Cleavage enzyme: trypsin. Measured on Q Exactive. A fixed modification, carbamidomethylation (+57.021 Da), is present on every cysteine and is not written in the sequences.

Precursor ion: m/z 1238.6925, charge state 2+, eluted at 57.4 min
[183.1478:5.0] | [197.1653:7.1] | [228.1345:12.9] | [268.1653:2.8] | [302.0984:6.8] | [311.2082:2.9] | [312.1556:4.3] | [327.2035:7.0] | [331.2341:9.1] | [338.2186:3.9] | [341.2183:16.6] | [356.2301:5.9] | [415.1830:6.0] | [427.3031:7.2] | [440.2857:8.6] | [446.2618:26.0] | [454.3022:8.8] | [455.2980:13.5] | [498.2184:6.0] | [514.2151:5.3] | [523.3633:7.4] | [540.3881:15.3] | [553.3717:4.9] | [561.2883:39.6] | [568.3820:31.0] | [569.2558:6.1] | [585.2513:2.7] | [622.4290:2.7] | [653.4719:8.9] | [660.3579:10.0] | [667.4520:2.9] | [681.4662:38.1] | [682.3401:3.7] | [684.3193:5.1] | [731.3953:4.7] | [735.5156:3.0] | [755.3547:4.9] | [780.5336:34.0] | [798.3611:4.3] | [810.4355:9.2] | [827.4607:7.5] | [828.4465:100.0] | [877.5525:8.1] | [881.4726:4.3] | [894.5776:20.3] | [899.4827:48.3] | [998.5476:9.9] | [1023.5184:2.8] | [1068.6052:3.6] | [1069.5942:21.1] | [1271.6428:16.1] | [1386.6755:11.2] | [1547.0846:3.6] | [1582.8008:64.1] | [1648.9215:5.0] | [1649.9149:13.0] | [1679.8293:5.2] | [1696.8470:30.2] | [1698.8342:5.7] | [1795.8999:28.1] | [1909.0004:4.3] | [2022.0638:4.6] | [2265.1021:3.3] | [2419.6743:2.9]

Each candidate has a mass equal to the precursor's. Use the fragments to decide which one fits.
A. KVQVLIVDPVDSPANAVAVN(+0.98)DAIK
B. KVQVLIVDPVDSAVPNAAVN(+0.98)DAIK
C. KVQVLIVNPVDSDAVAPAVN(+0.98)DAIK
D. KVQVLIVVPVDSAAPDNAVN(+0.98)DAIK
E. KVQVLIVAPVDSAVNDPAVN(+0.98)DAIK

Select C (KVQVLIVNPVDSDAVAPAVN(+0.98)DAIK). b and y ions matched: 14 for A, 14 for B, 23 for C, 14 for D and 16 for E.

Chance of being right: 0.99
Explained peaks: y3 331.2341, y4 446.2618, y5 561.2883, y6 660.3579, y7 731.3953, y8 828.4465, y9 899.4827, y10 998.5476, y11 1069.5942, y13 1271.6428, y14 1386.6755, y16 1582.8008, y17 1696.8470, y18 1795.8999, y19 1909.0004, y20 2022.0638, b3 356.2301, b4 455.2980, b5 568.3820, b6 681.4662, b7 780.5336, b8 894.5776, b16 1648.9215, y8-H2O 810.4355, y9-H2O 881.4726, y17-NH3 1679.8293, b3-H2O 338.2186, b8-NH3 877.5525, a4 427.3031, a5 540.3881, a6 653.4719, VQ internal 228.1345, VAP internal 268.1653, N(+0.98)DA internal 302.0984, PVD internal 312.1556, VQV internal 327.2035, QVL internal 341.2183, N(+0.98)DAI internal 415.1830, VQVL internal 440.2857, QVLI internal 454.3022, PAVN(+0.98)D internal 498.2184, PVDSD internal 514.2151, PAVN(+0.98)DA internal 569.2558, PVDSDA internal 585.2513